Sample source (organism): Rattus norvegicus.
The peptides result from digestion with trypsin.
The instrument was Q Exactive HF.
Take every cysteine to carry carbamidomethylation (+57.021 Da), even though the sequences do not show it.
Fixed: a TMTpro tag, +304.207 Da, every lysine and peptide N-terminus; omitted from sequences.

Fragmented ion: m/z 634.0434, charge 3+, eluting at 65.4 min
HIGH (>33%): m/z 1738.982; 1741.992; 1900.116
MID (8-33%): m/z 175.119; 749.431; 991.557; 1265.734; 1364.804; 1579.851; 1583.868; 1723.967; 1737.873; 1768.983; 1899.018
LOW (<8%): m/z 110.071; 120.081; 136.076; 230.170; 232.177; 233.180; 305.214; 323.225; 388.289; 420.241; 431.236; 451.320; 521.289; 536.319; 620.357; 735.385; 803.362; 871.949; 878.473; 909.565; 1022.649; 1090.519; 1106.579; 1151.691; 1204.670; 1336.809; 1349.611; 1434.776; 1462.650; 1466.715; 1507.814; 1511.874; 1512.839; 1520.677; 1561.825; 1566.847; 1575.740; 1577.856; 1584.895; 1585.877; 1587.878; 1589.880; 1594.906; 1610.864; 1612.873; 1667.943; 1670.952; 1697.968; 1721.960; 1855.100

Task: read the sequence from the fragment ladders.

The neutral mass of the precursor (m/z 634.0434, 3+) is 1899.108 Da.

y ions: C-terminus first, starting mass water plus a proton (19.018):
y1 175.119: +156.101 = R
y? 536.319: +361.200 = a stretch of undetermined residues
y? 749.431: +213.112 = perhaps G + R, or N + V (order unknown)
y? 878.473: +129.042 = E
y? 991.557: +113.084 = L/I
y? 1106.579: +115.022 = D
Final y -> MH+: 793.54 = perhaps G + K(+304.21), after taking off the terminal +304.21 (order unknown)

b series | from N-terminus | start H+ (1.007):
b? 909.565: +908.558 = a stretch of undetermined residues
b? 1022.649: +113.084 = L/I
b? 1151.691: +129.042 = E
b? 1265.734: +114.043 = N
b? 1364.804: +99.070 = V
b? 1511.874: +147.070 = F
Spacing between the final b ion and MH+ minus water: 370.23 = a stretch of undetermined residues

Given the precursor mass, the b ion at 1511.874 and the y ion at 175.119 break bonds that are 214.13 apart: perhaps L/I + T (order unknown)

These steps get as far as <gap 793.54>DLENVF<gap 214.13>R, leaving the gaps open. Leu and Ile weigh the same, so both are written L.

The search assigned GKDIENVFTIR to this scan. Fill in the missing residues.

793.54: [TMTpro]-GK[TMTpro], 793.531 by calculation
214.13: TI, 214.132 by calculation
Whole peptide: calculated 1899.107 Da, measured 1899.108.

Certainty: 99%
Assigned peaks:
175.119  y1
536.319  y4
749.431  y6
878.473  y7
991.557  y8
1106.579  y9
909.565  b3
1022.649  b4
1151.691  b5
1265.734  b6
1364.804  b7
1511.874  b8
1594.906  b9-18
1336.809  a7
1900.116  prec
120.081  imm F
305.214  cleaved tag